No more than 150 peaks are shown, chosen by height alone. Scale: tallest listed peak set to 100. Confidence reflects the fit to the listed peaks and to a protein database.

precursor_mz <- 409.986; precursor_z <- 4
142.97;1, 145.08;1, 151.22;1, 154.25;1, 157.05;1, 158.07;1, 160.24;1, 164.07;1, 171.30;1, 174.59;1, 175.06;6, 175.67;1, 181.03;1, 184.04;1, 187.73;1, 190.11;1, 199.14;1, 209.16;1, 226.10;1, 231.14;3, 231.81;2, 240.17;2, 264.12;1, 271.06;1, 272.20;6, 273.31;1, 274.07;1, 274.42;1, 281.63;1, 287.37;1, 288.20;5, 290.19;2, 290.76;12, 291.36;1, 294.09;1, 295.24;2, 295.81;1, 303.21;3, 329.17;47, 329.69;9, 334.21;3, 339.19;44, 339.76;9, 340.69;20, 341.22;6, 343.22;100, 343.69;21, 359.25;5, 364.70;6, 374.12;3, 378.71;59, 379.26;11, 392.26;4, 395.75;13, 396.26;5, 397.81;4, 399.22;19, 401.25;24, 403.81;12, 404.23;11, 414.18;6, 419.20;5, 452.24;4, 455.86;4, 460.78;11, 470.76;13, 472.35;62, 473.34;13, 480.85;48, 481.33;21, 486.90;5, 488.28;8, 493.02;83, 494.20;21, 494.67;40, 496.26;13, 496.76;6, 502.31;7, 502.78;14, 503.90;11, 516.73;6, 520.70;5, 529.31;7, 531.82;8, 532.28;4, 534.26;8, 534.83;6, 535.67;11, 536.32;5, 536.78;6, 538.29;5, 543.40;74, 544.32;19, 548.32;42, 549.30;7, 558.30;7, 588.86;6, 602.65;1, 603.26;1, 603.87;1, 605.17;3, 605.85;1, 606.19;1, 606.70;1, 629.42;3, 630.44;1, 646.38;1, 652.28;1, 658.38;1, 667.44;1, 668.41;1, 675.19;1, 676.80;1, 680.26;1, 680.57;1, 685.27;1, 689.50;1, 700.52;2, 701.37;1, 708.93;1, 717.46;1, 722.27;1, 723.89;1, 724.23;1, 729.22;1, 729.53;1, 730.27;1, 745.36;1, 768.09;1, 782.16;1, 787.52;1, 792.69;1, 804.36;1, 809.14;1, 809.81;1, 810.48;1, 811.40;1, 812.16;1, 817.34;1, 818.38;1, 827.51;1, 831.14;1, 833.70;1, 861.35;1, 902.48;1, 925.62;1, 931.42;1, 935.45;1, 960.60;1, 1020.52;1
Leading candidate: (tmtpro)-RTDGSVAAFRPR (99%)
Mods: a TMTpro tag on the N-terminus | Calculated mass: 1635.9130 Da | Intensity explained: 15% | Source protein: Branched-chain-amino-acid aminotransferase (KY5_0495, A0A291Q1W0) | Residues: 72-83 | Order not fixed by the main ion series: G4-V6, F9-R10
Fragment matches: {"175.06": "y(1)+", "231.14": "b(1)++", "272.20": "y(2)+", "288.20": "y(4)++", "339.19": "b(3)++", "460.78": "b(6)++", "480.85": "y(9)++", "496.26": "b(7)++", "531.82": "b(8)++", "534.26": "a(2)+", "538.29": "y(10)++", "558.30": "y(4)-NH3+", "588.86": "y(11)++", "629.42": "y(5)-NH3+", "630.44": "y(5)-NH3+ M+1"}

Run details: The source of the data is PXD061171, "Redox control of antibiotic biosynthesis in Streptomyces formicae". In terms of species, the sample is from Streptomyces formicae. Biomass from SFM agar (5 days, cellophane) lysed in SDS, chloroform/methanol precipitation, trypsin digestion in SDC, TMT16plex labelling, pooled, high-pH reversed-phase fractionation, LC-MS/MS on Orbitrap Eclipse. Experimental condition: material: whole-cell biomass; medium: SFM agar; time: 5 days growth. Digestion was done with trypsin. Precursors were fragmented using CID; instrument: Orbitrap Eclipse. Fragment masses are of low resolution, good to about 0.5 m/z.